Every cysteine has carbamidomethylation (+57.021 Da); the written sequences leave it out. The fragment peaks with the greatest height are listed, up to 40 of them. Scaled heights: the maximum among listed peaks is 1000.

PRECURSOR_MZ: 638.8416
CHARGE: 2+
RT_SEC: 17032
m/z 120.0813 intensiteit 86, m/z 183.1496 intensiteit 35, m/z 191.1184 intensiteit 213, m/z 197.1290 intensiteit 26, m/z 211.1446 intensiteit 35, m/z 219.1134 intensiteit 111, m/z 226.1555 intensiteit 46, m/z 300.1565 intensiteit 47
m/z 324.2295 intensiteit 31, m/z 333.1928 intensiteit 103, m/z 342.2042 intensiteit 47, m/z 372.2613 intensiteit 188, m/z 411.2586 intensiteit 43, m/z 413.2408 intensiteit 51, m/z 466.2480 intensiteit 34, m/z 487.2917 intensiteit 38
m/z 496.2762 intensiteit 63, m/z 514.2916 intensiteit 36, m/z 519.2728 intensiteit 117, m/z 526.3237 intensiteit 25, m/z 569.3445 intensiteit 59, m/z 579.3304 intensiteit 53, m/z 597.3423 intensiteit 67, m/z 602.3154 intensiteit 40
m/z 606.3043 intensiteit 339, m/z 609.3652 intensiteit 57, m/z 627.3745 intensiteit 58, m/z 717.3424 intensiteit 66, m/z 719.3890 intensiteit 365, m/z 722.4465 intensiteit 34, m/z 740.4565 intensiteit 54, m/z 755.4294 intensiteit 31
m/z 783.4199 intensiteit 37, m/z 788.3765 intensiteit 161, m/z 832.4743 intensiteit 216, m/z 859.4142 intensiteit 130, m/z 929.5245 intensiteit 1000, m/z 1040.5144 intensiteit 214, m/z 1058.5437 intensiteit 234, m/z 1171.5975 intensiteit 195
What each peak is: {"y2": 333.1928, "y3": 519.2728, "y4": 606.3043, "y5": 719.3890, "y6": 832.4743, "y7": 929.5245, "b2": 219.1134, "a2": 191.1184, "int(PL-CO)": 183.1496, "int(PL)": 211.1446, "int(PLL)": 324.2295, "int(PLLS)": 411.2586, "int(PLLSW)": 597.3423, "int(PLLSWW)": 783.4199, "imm. F": 120.0813}
ID: AFEPLLSWWK
Match confidence: 0.99
Modifications: none
Formula: C65H89N13O14
Mass error: +2.7 ppm
Share of listed intensity explained: 58%
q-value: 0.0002
Taxon: Toxoplasma gondii
Stretches of unproven order: A1-F2, W9-K10
Further peaks fit a co-eluting peptide: LTAIDLLLQAAADDDPKK (3+, m/z 637.69): y3 372.2613, y4 487.2917, b5 514.2916, y5 602.3154, b6 627.3745, y6 717.3424, b7 740.4565, y7 788.3765, y8 859.4142, y11 1171.5975

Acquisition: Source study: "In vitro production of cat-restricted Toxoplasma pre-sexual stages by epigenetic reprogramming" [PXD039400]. The study's record names Homo sapiens and Toxoplasma gondii RH. Conditions of this sample: strain: RH AP2XII-1 mAID / AP2XI-2 mAID; material: infected human foreskin fibroblast cells; genotype: AP2XII-1 and AP2XI-2 conditional double knockdown (auxin-inducible degron); treatment: indole-3-acetic acid (AP2 depletion); time: 48 h; medium: DMEM with 10% fetal bovine serum. Digestion of the proteins employed trypsin. The experiment used Q Exactive HF as its mass spectrometer.